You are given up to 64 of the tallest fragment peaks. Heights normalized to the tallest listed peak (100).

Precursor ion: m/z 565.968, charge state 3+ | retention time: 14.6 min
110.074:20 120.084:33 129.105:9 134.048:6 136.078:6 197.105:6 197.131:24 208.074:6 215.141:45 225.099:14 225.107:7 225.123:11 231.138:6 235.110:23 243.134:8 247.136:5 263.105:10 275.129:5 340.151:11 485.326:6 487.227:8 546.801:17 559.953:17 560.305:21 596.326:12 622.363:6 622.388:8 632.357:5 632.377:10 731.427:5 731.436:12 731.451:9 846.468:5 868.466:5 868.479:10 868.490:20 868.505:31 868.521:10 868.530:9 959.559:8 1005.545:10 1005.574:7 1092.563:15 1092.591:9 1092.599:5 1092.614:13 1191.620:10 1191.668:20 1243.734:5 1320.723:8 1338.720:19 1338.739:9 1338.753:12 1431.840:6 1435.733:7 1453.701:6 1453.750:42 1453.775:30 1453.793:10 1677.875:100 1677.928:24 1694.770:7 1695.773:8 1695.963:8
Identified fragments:
H immonium 110.074
y1 134.048
a2 215.141
b2-H2O 225.123
b2 243.134
y2 247.136
b3-H2O 340.151
internal VRTK 485.326
b4-H2O 487.227
y9 2+ 546.801
parent-H2O 3+ 559.953
parent-NH3 3+ 560.305
y10 2+ 596.326
y5 632.377
y6 731.436
y7 868.505
y8 1005.545
y9 1092.591
y10 1191.668
y11-H2O 1320.723
y11 1338.720
y12-H2O 1435.733
y12 1453.750
Peptide: ELDFVSHHVRTKLD
Conf.: firm
Formula: C75H118N22O23
Share of listed intensity explained: 40%
Organism: Homo sapiens

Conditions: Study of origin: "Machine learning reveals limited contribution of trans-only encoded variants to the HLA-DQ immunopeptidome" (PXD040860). The material is from Homo sapiens. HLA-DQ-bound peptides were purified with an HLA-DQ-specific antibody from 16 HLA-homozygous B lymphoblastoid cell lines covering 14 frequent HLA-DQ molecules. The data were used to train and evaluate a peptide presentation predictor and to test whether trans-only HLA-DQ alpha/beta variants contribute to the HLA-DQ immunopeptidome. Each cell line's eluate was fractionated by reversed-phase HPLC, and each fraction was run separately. Recorded for this sample: run type: fraction series; strain: IHW09100; material: HLA-homozygous B lymphoblastoid cells; medium: RPMI with 15% fetal bovine serum and sodium pyruvate; extract: HLA-DQ-bound peptides (SPVL3 antibody affinity eluate); fraction: RP-HPLC fraction 19. Digestion: none; peptides measured without protease treatment. Tandem mass spectra were obtained on TripleTOF 5600.